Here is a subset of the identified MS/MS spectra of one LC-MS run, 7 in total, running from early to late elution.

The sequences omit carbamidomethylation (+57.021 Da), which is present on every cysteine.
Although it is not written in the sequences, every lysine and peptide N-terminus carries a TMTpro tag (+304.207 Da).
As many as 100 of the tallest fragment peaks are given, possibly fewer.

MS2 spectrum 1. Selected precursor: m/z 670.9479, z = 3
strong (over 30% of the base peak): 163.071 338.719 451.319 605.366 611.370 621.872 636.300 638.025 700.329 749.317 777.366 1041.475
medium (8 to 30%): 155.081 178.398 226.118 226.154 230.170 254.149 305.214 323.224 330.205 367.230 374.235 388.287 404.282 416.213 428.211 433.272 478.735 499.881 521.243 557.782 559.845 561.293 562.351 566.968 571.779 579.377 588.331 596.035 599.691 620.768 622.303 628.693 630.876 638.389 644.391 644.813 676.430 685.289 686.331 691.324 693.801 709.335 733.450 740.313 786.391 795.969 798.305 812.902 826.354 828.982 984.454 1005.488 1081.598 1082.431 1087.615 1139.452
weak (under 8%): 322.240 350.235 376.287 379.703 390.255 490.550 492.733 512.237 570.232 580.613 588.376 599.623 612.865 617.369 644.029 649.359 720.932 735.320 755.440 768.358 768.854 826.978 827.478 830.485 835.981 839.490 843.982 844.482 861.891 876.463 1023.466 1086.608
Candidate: VS(ph)DS(ph)ES(ph)EGPQK
Certainty: strong, 95%
What each peak is:
305.214	cleaved tag
330.205	y3-NH3++
338.719	y3++
367.230	y4++
376.287	a1
404.282	b1
451.319	y1
562.351	y2-NH3
579.377	y2
588.331	b3-H3PO4
676.430	y3
733.450	y4
844.482	y5-H2O

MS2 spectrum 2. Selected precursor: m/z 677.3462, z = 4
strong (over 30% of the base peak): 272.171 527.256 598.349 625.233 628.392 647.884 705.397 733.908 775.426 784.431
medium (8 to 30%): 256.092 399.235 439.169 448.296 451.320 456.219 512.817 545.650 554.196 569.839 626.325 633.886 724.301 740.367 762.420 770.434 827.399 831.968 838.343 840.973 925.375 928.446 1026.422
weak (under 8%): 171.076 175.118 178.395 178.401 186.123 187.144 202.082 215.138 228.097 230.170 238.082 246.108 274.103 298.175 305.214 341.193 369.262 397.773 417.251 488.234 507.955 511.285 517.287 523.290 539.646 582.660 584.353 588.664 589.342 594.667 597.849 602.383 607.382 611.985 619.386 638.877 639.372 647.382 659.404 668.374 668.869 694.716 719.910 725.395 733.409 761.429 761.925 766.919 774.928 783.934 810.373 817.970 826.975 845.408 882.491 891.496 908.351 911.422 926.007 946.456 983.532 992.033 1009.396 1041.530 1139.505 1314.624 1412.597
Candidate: KGTENGVN(deam)GTLTSNVADS(ph)PR
Certainty: strong, 90%
What each peak is:
175.118	y1
187.144	internal TL-CO
202.082	internal SN
215.138	internal TL
256.092	internal N(deam)GT-H2O
272.171	y2
274.103	internal N(deam)GT
305.214	cleaved tag
341.193	y3-H3PO4
369.262	b1++
397.773	b2++
439.169	y3
448.296	b3++
456.219	y4-H3PO4
512.817	b4++
527.256	y5-H3PO4
554.196	y4
569.839	b5++
589.342	b6-H2O++
598.349	b6++
625.233	y5
626.325	y6-H3PO4
638.877	b7-H2O++
639.372	b7-NH3++
647.884	b7++
705.397	b8++
724.301	y6
725.395	b9-NH3++
733.908	b9++
740.367	y7-H3PO4
775.426	b10-H2O++
784.431	b10++
827.399	y8-H3PO4
831.968	b11-H2O++
838.343	y7
840.973	b11++
882.491	b12-H2O++
891.496	b12++
908.351	y8-NH3
925.375	y8
926.007	b13-H2O++
928.446	y9-H3PO4
992.033	b14++
1009.396	y9-NH3
1026.422	y9
1041.530	y10-H3PO4
1139.505	y10
1314.624	y13-H3PO4
1412.597	y13

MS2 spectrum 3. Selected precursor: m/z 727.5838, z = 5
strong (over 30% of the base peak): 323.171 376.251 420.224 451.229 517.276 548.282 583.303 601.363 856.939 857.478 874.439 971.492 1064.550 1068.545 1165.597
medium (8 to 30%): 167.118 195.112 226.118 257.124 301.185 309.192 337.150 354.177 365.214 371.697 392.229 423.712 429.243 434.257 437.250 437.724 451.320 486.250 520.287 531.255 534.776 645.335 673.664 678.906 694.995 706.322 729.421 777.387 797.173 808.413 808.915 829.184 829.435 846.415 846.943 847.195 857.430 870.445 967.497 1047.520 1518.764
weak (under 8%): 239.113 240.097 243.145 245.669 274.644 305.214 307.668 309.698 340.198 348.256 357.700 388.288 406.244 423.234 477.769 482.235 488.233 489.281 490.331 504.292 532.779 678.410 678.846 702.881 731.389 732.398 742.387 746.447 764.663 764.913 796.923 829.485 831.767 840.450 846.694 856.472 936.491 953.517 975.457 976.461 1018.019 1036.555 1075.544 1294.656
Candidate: APQQQPPPQQPPPPQPPPQQPPPPPSYSPAR with an M+1 precursor
Certainty: strong, 85%
What each peak is:
167.118	internal PP-CO
195.112	internal PP
226.118	internal PQ
257.124	internal QQ
305.214	cleaved tag
323.171	internal QPP
348.256	a1
354.177	internal PQQ
376.251	b1
420.224	internal QPPP
437.724	y8++
451.229	internal QQPP
482.235	internal PQQQ
486.250	y9++
517.276	internal PPPPQ
534.776	y10++
548.282	internal PPPQQ
583.303	y11++
601.363	b3
645.335	internal PPPQQP
729.421	b4
777.387	y7
808.413	y15++
808.915	y15++ isotope
829.485	a5
840.450	b5-NH3
856.939	y16++
857.478	b5
874.439	y8
971.492	y9
1018.019	y19++
1068.545	y10
1165.597	y11
1518.764	y14

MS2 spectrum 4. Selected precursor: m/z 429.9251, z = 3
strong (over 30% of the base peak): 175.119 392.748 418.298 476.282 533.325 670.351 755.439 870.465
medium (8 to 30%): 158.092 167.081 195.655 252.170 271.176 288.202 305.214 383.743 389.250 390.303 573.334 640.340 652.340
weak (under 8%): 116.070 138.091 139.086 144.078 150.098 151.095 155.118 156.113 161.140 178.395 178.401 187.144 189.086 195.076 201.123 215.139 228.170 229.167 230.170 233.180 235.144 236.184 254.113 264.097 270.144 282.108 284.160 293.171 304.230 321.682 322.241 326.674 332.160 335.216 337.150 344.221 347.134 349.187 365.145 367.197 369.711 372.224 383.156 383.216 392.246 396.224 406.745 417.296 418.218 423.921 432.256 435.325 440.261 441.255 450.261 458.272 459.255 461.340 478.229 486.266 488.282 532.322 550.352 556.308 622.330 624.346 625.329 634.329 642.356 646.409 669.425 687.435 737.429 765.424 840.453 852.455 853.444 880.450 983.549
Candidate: IDIS(-h2o)PSTLR
Certainty: strong, 90%
What each peak is:
139.086	internal S(-h2o)P-CO
158.092	y1-NH3
167.081	internal S(-h2o)P
175.119	y1
187.144	internal TL-CO
189.086	internal ST
215.139	internal TL
254.113	internal S(-h2o)PS
271.176	y2-NH3
288.202	y2
305.214	cleaved tag
321.682	y6++
367.197	internal IS(-h2o)PS
369.711	y7-NH3++
372.224	y3-NH3
389.250	y3
390.303	a1
418.298	b1
423.921	precursor-H2O+++
458.272	y4-H2O
459.255	y4-NH3
476.282	y4
533.325	b2
556.308	y5-NH3
573.334	y5
624.346	y6-H2O
625.329	y6-NH3
642.356	y6
646.409	b3
737.429	y7-H2O
755.439	y7
852.455	y8-H2O
853.444	y8-NH3
870.465	y8

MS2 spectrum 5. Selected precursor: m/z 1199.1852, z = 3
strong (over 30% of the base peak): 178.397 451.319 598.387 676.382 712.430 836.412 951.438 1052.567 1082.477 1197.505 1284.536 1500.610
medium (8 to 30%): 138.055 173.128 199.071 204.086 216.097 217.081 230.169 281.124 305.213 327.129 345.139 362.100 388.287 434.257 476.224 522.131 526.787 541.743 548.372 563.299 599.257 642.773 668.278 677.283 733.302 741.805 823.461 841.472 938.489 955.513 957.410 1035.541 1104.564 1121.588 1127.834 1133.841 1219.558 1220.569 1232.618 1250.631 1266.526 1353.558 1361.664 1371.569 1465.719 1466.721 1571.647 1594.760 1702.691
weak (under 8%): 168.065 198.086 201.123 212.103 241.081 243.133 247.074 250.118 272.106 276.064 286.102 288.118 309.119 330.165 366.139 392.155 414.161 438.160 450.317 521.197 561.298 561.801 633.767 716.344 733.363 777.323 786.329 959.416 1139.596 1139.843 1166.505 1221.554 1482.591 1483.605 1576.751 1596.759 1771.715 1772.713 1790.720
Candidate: EEICDMDSSEAMSLESQES(ph)PNENFK with an M+1 precursor
Certainty: very strong, 98%
What each peak is:
173.128	internal SL-CO
198.086	internal SQ-H2O
199.071	internal SE-H2O
201.123	internal SL
212.103	internal PN
216.097	internal SQ
217.081	internal SE
243.133	internal EI
247.074	internal DM
276.064	internal CD
288.118	internal SEA
305.213	cleaved tag
327.129	internal ESQ-H2O
330.165	internal SLE
345.139	internal ESQ
362.100	internal DMD
434.257	b1
451.319	y1
522.131	internal CDMD
526.787	y6++
561.298	y7-H3PO4++
561.801	y7-H3PO4++ isotope
563.299	b2
598.387	y2
676.382	b3
712.430	y3
733.363	y10-H3PO4++
823.461	y4-H2O
836.412	b4
841.472	y4
938.489	y5-NH3
951.438	b5
955.513	y5
1035.541	y6-NH3
1052.567	y6
1082.477	b6
1121.588	y7-H3PO4
1197.505	b7
1219.558	y7
1220.569	y7 isotope
1250.631	y8-H3PO4
1266.526	b8-H2O
1284.536	b8
1353.558	b9-H2O
1371.569	b9
1465.719	y10-H3PO4
1466.721	y10-H3PO4 isotope
1482.591	b10-H2O
1483.605	b10-H2O isotope
1500.610	b10
1571.647	b11
1594.760	y11-H3PO4
1702.691	b12
1771.715	b13-H2O
1772.713	b13-H2O isotope

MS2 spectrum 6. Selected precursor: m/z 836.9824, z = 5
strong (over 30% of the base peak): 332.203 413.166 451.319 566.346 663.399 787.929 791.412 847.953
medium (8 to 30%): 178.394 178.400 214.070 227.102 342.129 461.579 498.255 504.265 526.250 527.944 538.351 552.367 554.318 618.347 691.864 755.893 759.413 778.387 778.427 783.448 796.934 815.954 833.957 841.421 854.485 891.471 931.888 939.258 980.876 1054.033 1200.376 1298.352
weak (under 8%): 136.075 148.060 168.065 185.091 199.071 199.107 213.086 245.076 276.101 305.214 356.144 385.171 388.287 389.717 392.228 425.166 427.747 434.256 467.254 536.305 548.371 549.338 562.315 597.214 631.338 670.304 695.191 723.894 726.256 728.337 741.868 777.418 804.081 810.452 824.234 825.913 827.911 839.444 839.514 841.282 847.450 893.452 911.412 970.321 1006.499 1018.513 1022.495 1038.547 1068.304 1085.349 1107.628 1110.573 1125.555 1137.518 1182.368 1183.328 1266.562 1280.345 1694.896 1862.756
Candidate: MLPHAPGVQM(ox)QAIPEDAIPEES(ph)GDEDEDDPDK with an M+1 precursor
Certainty: very strong, 99%
What each peak is:
185.091	internal DP-CO
199.107	internal PE-CO
213.086	internal DP
227.102	internal PE
245.076	internal ED
276.101	internal QM(ox)
305.214	cleaved tag
332.203	y3++
342.129	internal PED
356.144	internal PEE
389.717	y4++
392.228	b4++
413.166	internal PEDA
427.747	b5++
451.319	y1
526.250	internal PEDAI
549.338	b2
554.318	b8++
566.346	y2
618.347	b9++
663.399	y3
691.864	b10++
695.191	internal PEES(ph)GD
755.893	b11++
778.427	y4
783.448	b4
791.412	b12++
839.444	b13-NH3++
847.953	b13++
854.485	b5
893.452	y5
931.888	y14-H3PO4++
980.876	y14++
1018.513	b16++
1022.495	y6
1054.033	b17++
1107.628	b8
1110.573	b18++
1137.518	y7
1266.562	y8
1694.896	b13
1862.756	y14-H3PO4

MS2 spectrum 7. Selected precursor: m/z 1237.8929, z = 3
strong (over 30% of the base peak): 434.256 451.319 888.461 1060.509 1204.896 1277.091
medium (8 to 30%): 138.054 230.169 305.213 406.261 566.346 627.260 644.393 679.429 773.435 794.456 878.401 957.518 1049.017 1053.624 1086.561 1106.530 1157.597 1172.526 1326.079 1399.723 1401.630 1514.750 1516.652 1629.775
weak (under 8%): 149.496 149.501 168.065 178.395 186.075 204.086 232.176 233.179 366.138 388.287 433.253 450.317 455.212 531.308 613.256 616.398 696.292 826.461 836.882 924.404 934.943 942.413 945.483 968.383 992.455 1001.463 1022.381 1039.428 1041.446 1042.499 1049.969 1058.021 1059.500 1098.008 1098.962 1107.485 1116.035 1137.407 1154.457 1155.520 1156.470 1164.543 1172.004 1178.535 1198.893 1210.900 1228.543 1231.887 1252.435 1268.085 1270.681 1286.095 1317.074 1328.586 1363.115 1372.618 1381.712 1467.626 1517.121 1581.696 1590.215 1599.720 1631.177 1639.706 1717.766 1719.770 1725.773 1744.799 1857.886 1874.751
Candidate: EPLEDGDPEDDRT(ph)LDDDELAEYDLDK with an M+1 precursor
Certainty: very strong, 99%
What each peak is:
305.213	cleaved tag
406.261	a1
434.256	b1
451.319	y1
455.212	internal PLED
531.308	b2
566.346	y2
613.256	internal PEDDR
616.398	a3
627.260	internal PLEDGD
644.393	b3
679.429	y3
773.435	b4
794.456	y4
836.882	b12++
878.401	b13-H3PO4++
888.461	b5
934.943	b14-H3PO4++
945.483	b6
957.518	y5
992.455	b15-H3PO4++
1041.446	b15++
1042.499	b7-H2O
1049.017	y15-H3PO4++
1049.969	b16-H3PO4++
1060.509	b7
1086.561	y6
1098.008	y15++
1098.962	b16++
1106.530	y16-H3PO4++
1107.485	b17-H3PO4++
1155.520	y16++
1156.470	b17++
1157.597	y7
1172.004	b18-H3PO4++
1204.896	precursor-H3PO4+++
1228.543	b19-H3PO4++
1231.887	precursor-NH3+++
1270.681	y8
1277.091	y19-H3PO4++
1317.074	y19-H2O++
1326.079	y19++
1328.586	b21-H3PO4++
1363.115	y21-H3PO4++
1381.712	y9-H2O
1399.723	y9
1401.630	b10
1467.626	b23-H3PO4++
1514.750	y10
1516.652	b11
1581.696	b25-H3PO4++
1590.215	y25-H3PO4++
1629.775	y11
1744.799	y12
1857.886	y13

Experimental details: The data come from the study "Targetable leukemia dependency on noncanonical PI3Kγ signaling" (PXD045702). The sample was sourced from Homo sapiens. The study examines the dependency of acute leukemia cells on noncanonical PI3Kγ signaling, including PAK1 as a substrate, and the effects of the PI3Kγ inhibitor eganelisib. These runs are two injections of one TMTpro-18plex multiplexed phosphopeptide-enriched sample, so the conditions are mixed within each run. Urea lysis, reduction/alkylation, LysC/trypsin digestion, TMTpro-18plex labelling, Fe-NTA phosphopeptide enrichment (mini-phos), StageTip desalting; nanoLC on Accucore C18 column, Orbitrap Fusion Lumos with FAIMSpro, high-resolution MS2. Experimental condition: extract: phosphopeptide enrichment (Fe-NTA). The protease used was trypsin. MS instrument: Orbitrap Fusion Lumos | fragmentation: HCD.